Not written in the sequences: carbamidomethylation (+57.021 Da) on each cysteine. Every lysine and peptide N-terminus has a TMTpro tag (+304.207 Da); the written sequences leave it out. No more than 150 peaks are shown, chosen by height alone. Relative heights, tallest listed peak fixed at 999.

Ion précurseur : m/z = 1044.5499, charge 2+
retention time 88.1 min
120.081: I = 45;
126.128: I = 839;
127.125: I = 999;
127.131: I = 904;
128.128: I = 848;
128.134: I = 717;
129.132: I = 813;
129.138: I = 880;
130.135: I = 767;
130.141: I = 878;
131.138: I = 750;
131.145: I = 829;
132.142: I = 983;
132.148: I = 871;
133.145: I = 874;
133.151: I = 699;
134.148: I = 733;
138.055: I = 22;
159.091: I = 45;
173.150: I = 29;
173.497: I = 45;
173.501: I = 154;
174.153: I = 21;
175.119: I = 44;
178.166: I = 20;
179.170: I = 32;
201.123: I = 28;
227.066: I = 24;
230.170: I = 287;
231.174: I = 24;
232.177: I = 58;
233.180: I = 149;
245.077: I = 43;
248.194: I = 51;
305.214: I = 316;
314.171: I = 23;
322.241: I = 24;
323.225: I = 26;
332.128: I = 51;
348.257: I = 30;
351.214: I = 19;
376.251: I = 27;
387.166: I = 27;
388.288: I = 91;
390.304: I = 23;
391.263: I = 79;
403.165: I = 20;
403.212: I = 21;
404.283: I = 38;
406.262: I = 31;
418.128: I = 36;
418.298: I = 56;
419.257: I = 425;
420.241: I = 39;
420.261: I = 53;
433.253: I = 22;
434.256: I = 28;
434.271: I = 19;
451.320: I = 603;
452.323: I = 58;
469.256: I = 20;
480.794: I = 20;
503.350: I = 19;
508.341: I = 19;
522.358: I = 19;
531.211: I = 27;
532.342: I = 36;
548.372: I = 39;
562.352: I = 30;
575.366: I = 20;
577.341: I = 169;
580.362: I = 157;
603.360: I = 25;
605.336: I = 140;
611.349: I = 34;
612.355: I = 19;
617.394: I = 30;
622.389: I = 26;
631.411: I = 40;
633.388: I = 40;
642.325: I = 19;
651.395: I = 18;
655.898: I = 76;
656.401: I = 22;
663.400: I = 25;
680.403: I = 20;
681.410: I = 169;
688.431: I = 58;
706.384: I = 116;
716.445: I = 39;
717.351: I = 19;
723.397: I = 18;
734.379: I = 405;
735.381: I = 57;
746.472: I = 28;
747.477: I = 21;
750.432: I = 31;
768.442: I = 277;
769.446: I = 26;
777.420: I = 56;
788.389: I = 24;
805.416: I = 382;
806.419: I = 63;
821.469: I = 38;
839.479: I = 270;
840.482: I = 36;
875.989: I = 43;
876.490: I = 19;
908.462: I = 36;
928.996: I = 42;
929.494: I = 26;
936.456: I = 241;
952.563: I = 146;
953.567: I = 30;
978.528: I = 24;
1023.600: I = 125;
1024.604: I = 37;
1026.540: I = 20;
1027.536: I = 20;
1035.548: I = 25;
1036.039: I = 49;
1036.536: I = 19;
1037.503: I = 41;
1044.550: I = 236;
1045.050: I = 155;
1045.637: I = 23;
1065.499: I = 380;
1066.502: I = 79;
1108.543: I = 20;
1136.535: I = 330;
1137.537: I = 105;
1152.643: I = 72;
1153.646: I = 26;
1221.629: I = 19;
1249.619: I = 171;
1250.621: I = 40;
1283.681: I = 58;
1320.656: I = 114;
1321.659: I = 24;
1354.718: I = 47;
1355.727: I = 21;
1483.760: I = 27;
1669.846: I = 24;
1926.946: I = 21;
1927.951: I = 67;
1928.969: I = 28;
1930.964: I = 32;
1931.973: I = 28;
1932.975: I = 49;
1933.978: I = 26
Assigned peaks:
* 451.320 = y1 +K
* 580.362 = y2 +E
* 681.410 = y3 +T
* 768.442 = y4 +S
* 839.479 = y5 +A
* 952.563 = y6 +L
* 1023.600 = y7 +A
* 1152.643 = y8 +E
* 1283.681 = y9 +M
* 1354.718 = y10 +A
* 1483.760 = y11 +E
* 1669.846 = y12 +W
* 419.257 = b1 +N
* 605.336 = b2 +W
* 734.379 = b3 +E
* 805.416 = b4 +A
* 936.456 = b5 +M
* 1065.499 = b6 +E
* 1136.535 = b7 +A
* 1249.619 = b8 +L
* 1320.656 = b9 +A
* 562.352 = y2-H2O
* 663.400 = y3-H2O
* 750.432 = y4-H2O
* 821.469 = y5-H2O
* 717.351 = b3-NH3
* 788.389 = b4-NH3
* 391.263 = a1
* 577.341 = a2
* 706.384 = a3
* 777.420 = a4
* 908.462 = a5
* 1037.503 = a6
* 1108.543 = a7
* 1221.629 = a8
* 1035.548 = prec-H2O^2
* 1036.039 = prec-NH3^2
* 1044.550 = prec^2
* 314.171 = int EAL
* 332.128 = int EAM
* 387.166 = int WEA
* 403.165 = int AMEA
* 159.091 = immonium W
* 305.214 = intact tag
* 126.128 = reporter ion
* 127.125 = reporter ion
* 127.131 = reporter ion
* 128.128 = reporter ion
* 128.134 = reporter ion
* 129.132 = reporter ion
* 129.138 = reporter ion
* 130.135 = reporter ion
* 130.141 = reporter ion
* 131.138 = reporter ion
* 131.145 = reporter ion
* 132.142 = reporter ion
* 132.148 = reporter ion
* 133.145 = reporter ion
* 133.151 = reporter ion
* 134.148 = reporter ion
* 420.261 = b1 M+1
* 452.323 = y1 M+1
* 735.381 = b3 M+1
* 769.446 = y4 M+1
* 806.419 = b4 M+1
* 840.482 = y5 M+1
* 953.567 = y6 M+1
* 1024.604 = y7 M+1
* 1036.536 = prec-NH3^2 M+1
* 1045.050 = prec^2 M+1
* 1066.502 = b6 M+1
* 1137.537 = b7 M+1
* 1153.646 = y8 M+1
* 1250.621 = b8 M+1
* 1321.659 = b9 M+1
* 1355.727 = y10 M+1
Putative peptide: NWEAMEALASTEK, confident
Chemical formula: C79[13C]14H148N18[15N]4O29S
Explained intensity: 88%
Cleavages seen: 12 of 12
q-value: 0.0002
From protein: Kinectin 1 (Ktn1, A0A8I6A4W2)
Residues: 1010-1022

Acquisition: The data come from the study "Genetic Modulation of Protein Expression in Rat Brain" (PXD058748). The biological source of the sample is Rattus norvegicus. Sample conditions: material: whole brain. Digestion protease: trypsin. Which instrument and fragmentation? Orbitrap Fusion and HCD.